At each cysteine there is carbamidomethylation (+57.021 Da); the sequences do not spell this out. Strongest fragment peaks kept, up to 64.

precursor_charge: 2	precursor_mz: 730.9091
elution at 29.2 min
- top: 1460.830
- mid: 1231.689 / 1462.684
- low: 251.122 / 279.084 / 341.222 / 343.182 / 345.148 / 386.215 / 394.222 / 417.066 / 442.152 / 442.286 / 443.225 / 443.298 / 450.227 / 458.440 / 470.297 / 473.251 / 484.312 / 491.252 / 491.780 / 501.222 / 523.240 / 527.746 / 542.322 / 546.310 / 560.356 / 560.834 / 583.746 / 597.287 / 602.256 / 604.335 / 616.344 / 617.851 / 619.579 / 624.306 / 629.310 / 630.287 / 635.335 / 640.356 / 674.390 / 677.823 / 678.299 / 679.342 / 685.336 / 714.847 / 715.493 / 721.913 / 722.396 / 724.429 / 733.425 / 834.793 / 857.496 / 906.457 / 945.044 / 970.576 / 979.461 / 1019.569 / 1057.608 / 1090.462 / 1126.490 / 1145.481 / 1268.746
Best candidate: KTSSSISQSLPLGR
Estimated probability: 0.90
Molecular formula: C61H109N19O22 | Theoretical neutral mass: 1459.7995 Da | Error: +2.9 ppm | Backbone bonds with an ion: 6 of 13
Assigned peaks: y4 442.29, b5 491.25, b6 604.34, y12(2+) 616.34, b13-17(2+) 635.34, precursor-18(2+) 721.91, precursor-17(2+) 722.40, y8 857.50, b9 906.46, y9 970.58, y10 1057.61, y12 1231.69, precursor 1460.83

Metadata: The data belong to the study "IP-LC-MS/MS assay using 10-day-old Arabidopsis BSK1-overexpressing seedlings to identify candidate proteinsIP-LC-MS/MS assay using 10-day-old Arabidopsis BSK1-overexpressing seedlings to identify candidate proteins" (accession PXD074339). Source organism: Arabidopsis thaliana. Conditions of this sample: material: seedlings; time: 10 days; extract: anti-GFP immunoprecipitation. Enzyme used for proteolysis: trypsin. Note that the data were acquired on timsTOF Pro with CID fragmentation.